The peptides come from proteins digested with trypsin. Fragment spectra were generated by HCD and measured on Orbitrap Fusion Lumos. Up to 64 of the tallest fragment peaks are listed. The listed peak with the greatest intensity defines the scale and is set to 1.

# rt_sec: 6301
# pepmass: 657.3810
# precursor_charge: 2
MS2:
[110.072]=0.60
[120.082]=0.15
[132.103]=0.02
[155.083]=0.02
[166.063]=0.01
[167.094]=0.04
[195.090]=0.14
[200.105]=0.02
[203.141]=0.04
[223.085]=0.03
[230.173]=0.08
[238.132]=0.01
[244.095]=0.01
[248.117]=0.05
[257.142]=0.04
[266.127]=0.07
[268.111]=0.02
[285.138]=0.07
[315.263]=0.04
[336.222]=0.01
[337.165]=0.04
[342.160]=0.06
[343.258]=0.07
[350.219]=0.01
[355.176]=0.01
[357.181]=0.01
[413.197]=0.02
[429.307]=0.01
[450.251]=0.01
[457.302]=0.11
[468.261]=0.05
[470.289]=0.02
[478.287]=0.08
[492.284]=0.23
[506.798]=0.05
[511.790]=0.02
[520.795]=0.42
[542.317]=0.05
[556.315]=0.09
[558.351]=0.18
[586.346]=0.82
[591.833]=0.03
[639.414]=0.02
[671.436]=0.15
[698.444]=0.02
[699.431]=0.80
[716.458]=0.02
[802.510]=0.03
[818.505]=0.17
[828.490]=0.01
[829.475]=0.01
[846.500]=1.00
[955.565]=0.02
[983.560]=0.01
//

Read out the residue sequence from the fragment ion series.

The precursor at m/z 657.3810, charge 2+, has a neutral mass of 1312.747 Da.

The y series goes from the C-terminus, and its starting value is water plus a proton (19.018):
y1 132.103: +113.085 = L/I
y2 203.141: +71.038 = A
y ion 468.261: +265.120 = possibly H + Q
Mass difference, last y ion to MH+: 845.49 = unidentified residues

Start at 1.007 (a proton) and follow the b series from the N-terminus:
b1 343.258: +342.251 = L/I with the terminal +229.16
b2 457.302: +114.044 = N
b3 586.346: +129.044 = E
b4 699.431: +113.085 = L/I
b5 846.500: +147.069 = F
b6 983.560: +137.060 = H

Between the cleavages of b 983.560 and y 203.141, by the precursor mass: 128.06 = possibly Q, or A + G

Reading, N- to C-terminus: (+229.16)-LNELFH<gap 128.06>AL (unresolved stretches are given as masses). Leu and Ile weigh the same, so both are written L.

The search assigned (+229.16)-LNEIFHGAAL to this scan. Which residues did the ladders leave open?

GA weighs 128.059, for the gap of 128.06.
The peptide's calculated mass is 1312.734 Da.

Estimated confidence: 0.99
Fragment annotation: 110.07 = imm(H), 120.08 = imm(F), 132.10 = y1, 167.09 = int HG-CO, 195.09 = int HG, 200.11 = int GAA, 203.14 = y2, 230.17 = intact tag, 244.10 = int NE, 257.14 = int FH-CO, 266.13 = int HGA, 285.14 = int FH, 315.26 = a1, 337.17 = int HGAA, 342.16 = int FHG, 343.26 = b1, 357.18 = int NEI, 413.20 = int FHGA, 429.31 = a2, 457.30 = b2, 468.26 = y5, 492.28 = b6^2, 511.79 = b7-H2O^2, 520.80 = b7^2, 556.32 = b8^2, 558.35 = a3, 586.35 = b3, 591.83 = b9^2, 671.44 = a4, 699.43 = b4, 818.51 = a5, 828.49 = b5-H2O, 829.48 = b5-NH3, 846.50 = b5, 955.57 = a6, 983.56 = b6